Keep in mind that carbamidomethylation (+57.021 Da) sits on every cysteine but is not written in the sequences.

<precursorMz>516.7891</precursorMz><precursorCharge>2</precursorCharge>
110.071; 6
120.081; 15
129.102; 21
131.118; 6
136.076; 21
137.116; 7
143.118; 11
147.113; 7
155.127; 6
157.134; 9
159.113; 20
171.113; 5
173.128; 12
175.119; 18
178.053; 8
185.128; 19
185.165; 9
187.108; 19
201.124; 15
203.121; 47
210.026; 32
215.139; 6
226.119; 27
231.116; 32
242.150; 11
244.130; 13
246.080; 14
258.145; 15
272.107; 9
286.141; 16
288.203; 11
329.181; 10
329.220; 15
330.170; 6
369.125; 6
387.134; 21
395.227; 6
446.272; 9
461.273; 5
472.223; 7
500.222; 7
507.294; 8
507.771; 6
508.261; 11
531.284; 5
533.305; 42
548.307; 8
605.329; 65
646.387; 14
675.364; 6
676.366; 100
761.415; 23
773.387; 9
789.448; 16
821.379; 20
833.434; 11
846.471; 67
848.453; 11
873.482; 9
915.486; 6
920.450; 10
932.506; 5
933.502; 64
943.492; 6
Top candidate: VSGLAGSIYR[Label:13C(6)15N(4)] 99%
Mods: a heavy SILAC label on R10
Elemental formula: C39[13C]6H75N9[15N]4O14
Calculated monoisotopic mass: 1031.5639 Da
Intensity explained: 52%
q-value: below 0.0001
Observed mass: 1031.564 Da
What each peak is: Y immonium (136.076); internal-GL-CO (143.118); a2 (159.113); internal-GL (171.113); internal-SI-CO (173.128); y1 (185.128); b2 (187.108); internal-SI (201.124); b3-H2O (226.119); internal-GLA (242.150); b3 (244.130); internal-SGL (258.145); internal-SGLA (329.181); y6-NH3^2 (330.170); y7^2 (395.227); y3 (461.273); y4-NH3 (531.284); y4 (548.307); y5 (605.329); y6 (676.366); y7 (789.448); y8 (846.471); b9 (848.453); y9-H2O (915.486); y9 (933.502)

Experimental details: The analysed material came from Homo sapiens. Sample details: strain: PC-3; material: cells; extract: streptavidin pull-down of APEX-biotinylated proteins; silac mix: light empty-vector APEX control and heavy APEX-G3BP1. The protease used was trypsin. Acquired on Orbitrap Fusion Lumos with HCD.